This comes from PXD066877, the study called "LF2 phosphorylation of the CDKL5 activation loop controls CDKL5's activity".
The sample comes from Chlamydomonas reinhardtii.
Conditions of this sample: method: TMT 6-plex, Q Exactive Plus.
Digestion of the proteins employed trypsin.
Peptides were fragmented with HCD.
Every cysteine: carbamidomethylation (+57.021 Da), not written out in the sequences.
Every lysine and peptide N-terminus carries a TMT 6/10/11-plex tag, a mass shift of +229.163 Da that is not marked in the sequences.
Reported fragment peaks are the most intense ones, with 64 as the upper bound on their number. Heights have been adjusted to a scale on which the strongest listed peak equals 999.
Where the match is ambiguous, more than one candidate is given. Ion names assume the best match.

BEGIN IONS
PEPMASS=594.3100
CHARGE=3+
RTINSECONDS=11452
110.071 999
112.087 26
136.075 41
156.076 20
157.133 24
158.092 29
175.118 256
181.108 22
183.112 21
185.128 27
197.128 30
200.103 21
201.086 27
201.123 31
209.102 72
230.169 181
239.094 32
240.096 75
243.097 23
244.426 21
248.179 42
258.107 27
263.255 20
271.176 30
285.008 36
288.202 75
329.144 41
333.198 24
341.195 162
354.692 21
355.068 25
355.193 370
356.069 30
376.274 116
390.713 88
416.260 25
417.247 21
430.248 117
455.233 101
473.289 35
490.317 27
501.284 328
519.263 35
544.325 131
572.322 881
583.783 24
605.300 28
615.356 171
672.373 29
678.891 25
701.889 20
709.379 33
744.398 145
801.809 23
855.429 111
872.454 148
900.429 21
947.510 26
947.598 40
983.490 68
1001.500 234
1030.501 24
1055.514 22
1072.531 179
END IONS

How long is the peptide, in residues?
It contains 14 residues.

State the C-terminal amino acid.
Arginine (R)

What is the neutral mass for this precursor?
In daltons, 1779.908, from (m/z − 1.00728) × 3.

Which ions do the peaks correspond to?
y1	175.118
y2	288.202
y3	416.260
y5	615.356
y6	744.398
y7	872.454
y8	1001.500
y9	1072.531
y10++	605.300
b2	430.248
b3	501.284
b4	572.322
b5	709.379
b5++	355.193
b6++	390.713
b7++	455.233
b8++	519.263
b9++	583.783
y1-NH3	158.092
y2-NH3	271.176
y7-NH3	855.429
y8-H2O	983.490
y9-NH3	1055.514
a3	473.289
a4	544.325
int AH-CO	181.108
int AQ	200.103
int EA	201.086
int AH	209.102
int EQ-H2O	240.096
int EQ	258.107
int AEQ	329.144
immonium H	110.071
immonium R-NH3	112.087
intact tag	230.169

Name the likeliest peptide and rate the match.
{"AEAAHAEQEAQQLR": "99%"}

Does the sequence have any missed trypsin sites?
No.

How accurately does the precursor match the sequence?
Referenced to the computed m/z of 594.3095, the error is +0.8 ppm.

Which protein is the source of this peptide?
C2 domain-containing protein (CHLRE_06g254850v5, A0A2K3DM86), residues 929 to 942.